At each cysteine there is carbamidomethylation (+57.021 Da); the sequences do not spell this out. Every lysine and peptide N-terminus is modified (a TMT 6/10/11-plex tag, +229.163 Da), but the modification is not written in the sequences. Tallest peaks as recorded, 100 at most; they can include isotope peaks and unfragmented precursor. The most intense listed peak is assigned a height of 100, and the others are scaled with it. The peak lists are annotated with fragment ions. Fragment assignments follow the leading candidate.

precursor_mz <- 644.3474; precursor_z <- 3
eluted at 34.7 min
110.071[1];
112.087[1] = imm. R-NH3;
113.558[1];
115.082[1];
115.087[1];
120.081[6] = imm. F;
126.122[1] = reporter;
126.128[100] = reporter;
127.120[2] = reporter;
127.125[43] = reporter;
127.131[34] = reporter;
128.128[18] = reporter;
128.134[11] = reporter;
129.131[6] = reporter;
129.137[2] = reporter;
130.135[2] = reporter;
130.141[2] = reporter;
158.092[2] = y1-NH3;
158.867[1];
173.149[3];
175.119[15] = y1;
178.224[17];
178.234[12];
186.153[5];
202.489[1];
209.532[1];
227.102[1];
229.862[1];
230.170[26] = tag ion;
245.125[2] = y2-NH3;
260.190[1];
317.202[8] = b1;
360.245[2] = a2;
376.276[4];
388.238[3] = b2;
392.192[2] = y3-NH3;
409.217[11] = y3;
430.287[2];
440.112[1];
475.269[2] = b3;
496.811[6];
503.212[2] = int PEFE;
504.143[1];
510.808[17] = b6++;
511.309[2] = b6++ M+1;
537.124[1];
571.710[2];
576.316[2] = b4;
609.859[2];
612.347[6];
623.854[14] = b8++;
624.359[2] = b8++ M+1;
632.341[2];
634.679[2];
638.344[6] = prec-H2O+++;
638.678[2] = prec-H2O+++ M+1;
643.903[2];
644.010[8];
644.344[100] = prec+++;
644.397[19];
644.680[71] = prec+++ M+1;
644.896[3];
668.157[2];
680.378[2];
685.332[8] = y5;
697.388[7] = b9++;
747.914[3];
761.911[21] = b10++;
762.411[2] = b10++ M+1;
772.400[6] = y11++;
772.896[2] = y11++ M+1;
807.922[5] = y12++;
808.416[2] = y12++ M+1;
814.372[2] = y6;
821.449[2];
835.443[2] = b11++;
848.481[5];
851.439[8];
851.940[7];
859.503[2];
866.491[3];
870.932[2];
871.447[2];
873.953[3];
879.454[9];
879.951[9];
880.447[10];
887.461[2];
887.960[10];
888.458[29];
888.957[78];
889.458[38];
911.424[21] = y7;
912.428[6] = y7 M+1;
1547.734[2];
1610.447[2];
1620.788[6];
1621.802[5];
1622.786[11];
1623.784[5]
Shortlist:
* SASTSKPEFEFSR | secure, 99%
Mods: only the fixed ones
Elemental formula: C80[13C]8H137N19[15N]2O27
Intensity explained: 62%
Bonds covered: 11 of 12
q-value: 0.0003
Protein match: Selenocysteine insertion sequence-binding protein 2 (Secisbp2, Q9QX72)
Location: 200-212
Precursor neutral mass: 1930.020 Da
Order not fixed by the main ion series: S5-K6

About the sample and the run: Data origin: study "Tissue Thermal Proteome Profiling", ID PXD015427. The sample was obtained from Rattus norvegicus. Proteins were subjected to digestion with trypsin. Run on Q Exactive, fragmented with HCD.